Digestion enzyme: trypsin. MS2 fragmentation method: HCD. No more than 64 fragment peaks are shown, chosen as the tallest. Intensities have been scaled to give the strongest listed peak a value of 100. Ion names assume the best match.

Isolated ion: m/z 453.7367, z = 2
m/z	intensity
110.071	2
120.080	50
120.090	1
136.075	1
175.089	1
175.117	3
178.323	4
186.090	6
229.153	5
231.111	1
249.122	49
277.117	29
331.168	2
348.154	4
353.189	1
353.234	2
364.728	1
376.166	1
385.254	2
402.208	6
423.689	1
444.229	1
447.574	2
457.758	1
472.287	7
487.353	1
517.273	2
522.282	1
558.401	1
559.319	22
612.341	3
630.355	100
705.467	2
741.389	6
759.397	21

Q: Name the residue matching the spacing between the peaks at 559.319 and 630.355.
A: Subtraction gives 71.036, which matches the residue mass of alanine (A) (71.037).

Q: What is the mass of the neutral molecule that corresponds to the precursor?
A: Applying (m/z − 1.00728) × 2 yields 905.459 Da.

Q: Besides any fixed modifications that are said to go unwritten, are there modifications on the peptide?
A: Nope.

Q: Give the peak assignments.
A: y2 (229.153) | y3 (385.254) | y4 (472.287) | y5 (559.319) | y6 (630.355) | y7 (759.397) | b2 (277.117) | b3 (348.154) | y6-H2O (612.341) | y7-H2O (741.389) | a2 (249.122) | internal ASSR (402.208) | immonium F (120.080)

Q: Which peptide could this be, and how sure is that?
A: FEASSRPL
Reliability: 99%

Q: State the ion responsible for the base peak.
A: m/z 630.355 is assigned as y6, that is, the last 6 residues (ASSRPL), charge 1+.

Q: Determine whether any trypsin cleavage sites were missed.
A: Zero.

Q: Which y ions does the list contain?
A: y2, y3, y4, y5, y6 and y7.

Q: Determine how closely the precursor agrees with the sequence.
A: Calculated m/z: 453.7376; error: -2.0 ppm.